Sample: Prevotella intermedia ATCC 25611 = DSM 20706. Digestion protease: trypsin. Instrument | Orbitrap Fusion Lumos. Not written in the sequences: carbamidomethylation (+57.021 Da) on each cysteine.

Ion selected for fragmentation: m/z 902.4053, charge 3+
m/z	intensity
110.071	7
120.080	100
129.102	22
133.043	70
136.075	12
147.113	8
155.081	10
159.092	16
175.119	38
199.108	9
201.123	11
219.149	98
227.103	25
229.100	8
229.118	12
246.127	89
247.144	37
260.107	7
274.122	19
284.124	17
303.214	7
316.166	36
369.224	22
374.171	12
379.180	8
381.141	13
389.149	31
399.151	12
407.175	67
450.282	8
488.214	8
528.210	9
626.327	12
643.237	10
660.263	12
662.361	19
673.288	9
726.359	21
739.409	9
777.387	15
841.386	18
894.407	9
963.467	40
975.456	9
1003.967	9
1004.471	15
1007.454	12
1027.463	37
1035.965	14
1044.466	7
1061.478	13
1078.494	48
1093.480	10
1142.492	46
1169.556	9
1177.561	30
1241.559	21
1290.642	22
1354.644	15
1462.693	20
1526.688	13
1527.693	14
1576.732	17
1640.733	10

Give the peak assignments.
imm. F = 120.080; imm. C(cam) = 133.043; internal GP = 155.081; imm. W = 159.092; y1 = 175.119; internal PE-CO = 199.108; internal ID-CO = 201.123; a2 = 219.149; internal PE = 227.103; internal ID = 229.118; internal CI-CO = 246.127; b2 = 247.144; internal VC = 260.107; internal CI = 274.122; internal GPE = 284.124; y2 = 303.214; internal PEF = 374.171; a3 = 379.180; internal CID = 389.149; internal DGPE = 399.151; b3 = 407.175; y3 = 450.282; internal VCID = 488.214; internal PEFNGD = 660.263; y5-CH4SO = 662.361; y5 = 726.359; y6-CH4SO = 777.387; y6 = 841.386; y14^2 = 894.407; y7-CH4SO = 963.467; y16-CH4SO^2 = 975.456; y17-CH4SO^2 = 1003.967; y17-CH4SO^2 isotope = 1004.471; y16^2 = 1007.454; y7 = 1027.463; y17^2 = 1035.965; y18-CH4SO^2 = 1061.478; y8-CH4SO = 1078.494; y18^2 = 1093.480; y8 = 1142.492; y9-CH4SO = 1177.561; y9 = 1241.559; y10-CH4SO = 1290.642; y10 = 1354.644; y12-CH4SO = 1462.693; y12 = 1526.688; y12 isotope = 1527.693; y13-CH4SO = 1576.732; y13 = 1640.733

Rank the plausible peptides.
FVCIDGPEFNGDLVDWDEM(+15.99)FKR
Estimated probability: 99%

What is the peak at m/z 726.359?
m/z 726.359 is labelled y5, which refers to the last 5 residues (EMFKR), charge 1+.